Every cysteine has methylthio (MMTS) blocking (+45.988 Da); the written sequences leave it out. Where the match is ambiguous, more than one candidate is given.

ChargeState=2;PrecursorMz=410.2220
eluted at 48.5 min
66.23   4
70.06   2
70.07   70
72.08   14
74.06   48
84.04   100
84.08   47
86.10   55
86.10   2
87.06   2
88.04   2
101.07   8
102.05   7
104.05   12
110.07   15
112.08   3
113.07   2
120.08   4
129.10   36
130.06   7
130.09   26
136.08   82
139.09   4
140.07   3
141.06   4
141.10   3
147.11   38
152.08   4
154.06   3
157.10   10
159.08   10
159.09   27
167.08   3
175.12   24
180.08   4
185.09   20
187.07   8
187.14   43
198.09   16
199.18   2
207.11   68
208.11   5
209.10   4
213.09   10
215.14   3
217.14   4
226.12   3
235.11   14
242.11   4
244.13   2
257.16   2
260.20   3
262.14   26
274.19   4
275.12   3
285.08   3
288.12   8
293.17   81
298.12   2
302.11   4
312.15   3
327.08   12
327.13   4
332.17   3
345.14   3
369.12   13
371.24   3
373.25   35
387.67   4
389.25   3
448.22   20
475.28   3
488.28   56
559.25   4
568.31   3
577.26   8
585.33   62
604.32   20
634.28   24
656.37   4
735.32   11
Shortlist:
1. YAPDVVR 99%
Molecular formula: C37H58N10O11; Share of listed intensity explained: 40%; Bond coverage: 6 of 6; Taxon: Saccharomyces cerevisiae; Measured neutral mass: 818.429 Da; Stretches of unproven order: none
Fragment ions: y1 = 175.12; y2 = 274.19; y3 = 373.25; y4 = 488.28; y5 = 585.33; y5²⁺ = 293.17; y6 = 656.37; b2 = 235.11; y2-NH3 = 257.16; y5-NH3 = 568.31; a2 = 207.11; int. PDV = 312.15; imm P = 70.07; imm V = 72.08; imm D = 88.04; imm Y = 136.08

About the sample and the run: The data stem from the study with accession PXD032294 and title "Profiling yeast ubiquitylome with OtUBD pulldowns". organism=Saccharomyces cerevisiae. The proteins had been digested by trypsin. Spectra from Q Exactive.